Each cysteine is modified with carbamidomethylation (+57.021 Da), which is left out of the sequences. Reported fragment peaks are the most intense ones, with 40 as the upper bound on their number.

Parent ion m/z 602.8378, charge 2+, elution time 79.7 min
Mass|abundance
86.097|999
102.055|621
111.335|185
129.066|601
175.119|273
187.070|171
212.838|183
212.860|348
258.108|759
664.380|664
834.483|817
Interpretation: AGELGLGGLYVR
Reliability: 0.90
Next best: n/a
Modifications: none
Molecular formula: C54H89N15O16
Calculated monoisotopic mass: 1203.6612 Da
Error: -0.1 ppm
Bond coverage: 5 of 11
Neutral mass: 1203.661 Da
Fragment matches: 175.119 y1, 664.380 y6, 834.483 y8, 129.066 b2, 258.108 b3, 187.070 int. GE, 86.097 immonium L/I, 102.055 immonium E

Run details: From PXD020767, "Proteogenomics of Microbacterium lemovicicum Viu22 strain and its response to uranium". The sample is from Microbacterium sp. LEw-1055. Experimental condition: strain: Viu22. Peptides were generated by digestion with trypsin. Tandem mass spectra were obtained on Q Exactive HF.